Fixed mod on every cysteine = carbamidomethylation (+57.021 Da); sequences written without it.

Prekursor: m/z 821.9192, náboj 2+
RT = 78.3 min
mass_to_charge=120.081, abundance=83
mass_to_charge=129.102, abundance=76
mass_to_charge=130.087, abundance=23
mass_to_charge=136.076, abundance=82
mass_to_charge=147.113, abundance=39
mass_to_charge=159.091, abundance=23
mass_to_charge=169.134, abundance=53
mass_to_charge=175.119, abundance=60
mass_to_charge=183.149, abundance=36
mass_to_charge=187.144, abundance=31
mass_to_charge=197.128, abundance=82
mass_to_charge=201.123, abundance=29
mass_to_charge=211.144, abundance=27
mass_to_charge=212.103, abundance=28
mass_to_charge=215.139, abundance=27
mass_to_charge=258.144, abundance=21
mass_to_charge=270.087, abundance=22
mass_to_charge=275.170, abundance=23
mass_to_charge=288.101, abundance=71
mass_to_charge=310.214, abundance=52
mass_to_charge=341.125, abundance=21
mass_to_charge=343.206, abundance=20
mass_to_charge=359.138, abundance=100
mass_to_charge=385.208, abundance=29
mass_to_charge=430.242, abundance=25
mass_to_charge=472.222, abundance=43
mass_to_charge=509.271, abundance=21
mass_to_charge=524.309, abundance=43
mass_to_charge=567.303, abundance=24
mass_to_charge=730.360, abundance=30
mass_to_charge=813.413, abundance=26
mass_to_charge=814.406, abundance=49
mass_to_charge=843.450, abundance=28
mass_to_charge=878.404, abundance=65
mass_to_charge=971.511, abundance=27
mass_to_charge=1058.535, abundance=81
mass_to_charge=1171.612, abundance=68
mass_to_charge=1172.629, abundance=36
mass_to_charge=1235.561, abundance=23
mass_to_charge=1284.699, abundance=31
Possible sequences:
1) [Acetyl]-NMALLSQLYHSPAR | strong, 85%
PTMs: acetylation on the N-terminus; Formula: C72H115N21O21S; Monoisotopic mass: 1641.8297 Da; Error: -3.6 ppm; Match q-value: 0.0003; Protein match: ELAV-like protein 1 (Elavl1, P70372); Protein positions: 192-205; Neutral mass: 1641.824 Da; Order taken from the database: N1-M2, P12-A13
Fragment matches: 359.138: b3, 136.076: immonium Y, 1058.535: y9, 288.101: b2, 1171.612: y10, 175.119: y1, 472.222: b4, 1284.699: y11, 730.360: y6, 201.123: int LS, 843.450: y7, 971.511: y8, 813.413: parent-NH3++, 430.242: y4, 567.303: y5, 270.087: b2-H2O, 341.125: b3-H2O, 343.206: y3

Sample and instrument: Derived from Mus musculus. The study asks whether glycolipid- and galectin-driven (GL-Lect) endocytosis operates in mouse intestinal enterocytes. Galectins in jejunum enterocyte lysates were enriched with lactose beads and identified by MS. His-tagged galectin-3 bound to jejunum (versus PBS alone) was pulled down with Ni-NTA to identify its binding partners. Conditions of this sample: strain: C57BL/6; material: jejunum enterocytes. The peptides come from proteins digested with trypsin. MS2 fragmentation method: HCD.